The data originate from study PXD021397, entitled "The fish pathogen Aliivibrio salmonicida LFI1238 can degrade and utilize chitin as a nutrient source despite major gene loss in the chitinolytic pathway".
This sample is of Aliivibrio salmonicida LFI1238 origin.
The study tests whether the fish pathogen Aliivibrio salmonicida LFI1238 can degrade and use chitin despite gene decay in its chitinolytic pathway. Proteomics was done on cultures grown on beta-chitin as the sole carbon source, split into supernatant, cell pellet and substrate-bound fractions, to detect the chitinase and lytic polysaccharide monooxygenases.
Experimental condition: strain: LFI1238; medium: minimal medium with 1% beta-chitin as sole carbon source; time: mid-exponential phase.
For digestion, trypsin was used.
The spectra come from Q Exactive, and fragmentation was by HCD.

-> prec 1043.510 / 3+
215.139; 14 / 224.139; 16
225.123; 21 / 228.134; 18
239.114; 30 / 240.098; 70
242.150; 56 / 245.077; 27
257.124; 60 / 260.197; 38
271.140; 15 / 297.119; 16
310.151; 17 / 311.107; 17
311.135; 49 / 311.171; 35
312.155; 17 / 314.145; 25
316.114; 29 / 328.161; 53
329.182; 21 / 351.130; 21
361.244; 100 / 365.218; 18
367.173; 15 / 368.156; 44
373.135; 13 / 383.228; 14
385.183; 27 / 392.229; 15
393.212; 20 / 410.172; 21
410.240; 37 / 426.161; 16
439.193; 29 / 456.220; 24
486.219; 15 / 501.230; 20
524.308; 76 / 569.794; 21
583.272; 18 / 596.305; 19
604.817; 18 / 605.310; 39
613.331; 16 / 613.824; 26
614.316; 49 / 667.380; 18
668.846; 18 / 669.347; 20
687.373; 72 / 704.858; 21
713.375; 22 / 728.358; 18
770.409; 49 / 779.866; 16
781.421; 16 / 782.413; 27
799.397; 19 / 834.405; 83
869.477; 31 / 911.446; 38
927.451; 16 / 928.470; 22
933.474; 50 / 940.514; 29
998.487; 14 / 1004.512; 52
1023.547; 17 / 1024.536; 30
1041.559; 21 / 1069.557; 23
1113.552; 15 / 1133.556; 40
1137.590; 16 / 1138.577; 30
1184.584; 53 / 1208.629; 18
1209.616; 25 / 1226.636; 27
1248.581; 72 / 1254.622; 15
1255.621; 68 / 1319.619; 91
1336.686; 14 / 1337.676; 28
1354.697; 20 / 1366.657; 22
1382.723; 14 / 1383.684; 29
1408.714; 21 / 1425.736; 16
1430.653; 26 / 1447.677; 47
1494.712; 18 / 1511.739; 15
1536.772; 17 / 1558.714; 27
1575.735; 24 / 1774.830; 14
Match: QLSVKQDELNAQAQQQADEAVM(ox)YYTLK
How sure: 99%
Other possibilities: -
Monoisotopic mass: 3127.5132 Da | Cleavages seen: 19 of 26 | Source protein: Cell wall lytic enzyme (VSAL_I1622, B6EMC4) | Taxon: Aliivibrio salmonicida | Order not fixed by the main ion series: Q1-L2, V4-E8, N10-A11, L26-K27
Assignments: int TL = 215.139 | b2-H2O = 224.139 | b2-NH3 = 225.123 | int LN = 228.134 | b2 = 242.150 | int DE = 245.077 | int QQ = 257.124 | y2 = 260.197 | int AQA = 271.140 | int M(ox)Y = 311.107 | b3-H2O = 311.171 | b3-NH3 = 312.155 | int NAQ = 314.145 | int ADE = 316.114 | int QAQ = 328.161 | b3 = 329.182 | y3 = 361.244 | int QDE = 373.135 | int QQQ = 385.183 | int VM(ox)Y = 410.172 | b4-H2O = 410.240 | int QAQQ = 456.220 | int QDEL = 486.219 | int KQDE = 501.230 | y4 = 524.308 | b10-NH3 2+ = 569.794 | b11-H2O 2+ = 604.817 | b11-NH3 2+ = 605.310 | b11 2+ = 613.824 | b6-NH3 = 667.380 | b12-H2O 2+ = 668.846 | b12-H2O 2+ 13C = 669.347 | y5 = 687.373 | b13-NH3 2+ = 704.858 | b13 2+ = 713.375 | y6-CH4SO = 770.409 | y13-NH3 2+ = 779.866 | b7-H2O = 781.421 | y6 = 834.405 | y7-CH4SO = 869.477 | b8-NH3 = 911.446 | b8 = 928.470 | y7 = 933.474 | y8-CH4SO = 940.514 | b18 2+ = 998.487 | y8 = 1004.512 | b9-H2O = 1023.547 | b9-NH3 = 1024.536 | b9 = 1041.559 | y9-CH4SO = 1069.557 | y9 = 1133.556 | b10-H2O = 1137.590 | b10-NH3 = 1138.577 | y10-CH4SO = 1184.584 | b11-H2O = 1208.629 | b11-NH3 = 1209.616 | b11 = 1226.636 | y10 = 1248.581 | y11-CH4SO = 1255.621 | y11 = 1319.619 | b12-H2O = 1336.686 | b12-NH3 = 1337.676 | b12 = 1354.697 | y12-CH4SO = 1383.684 | b13-NH3 = 1408.714 | b13 = 1425.736 | y12-NH3 = 1430.653 | y12 = 1447.677 | y13-CH4SO = 1511.739 | b14-NH3 = 1536.772 | y13-NH3 = 1558.714 | y13 = 1575.735 | y15 = 1774.830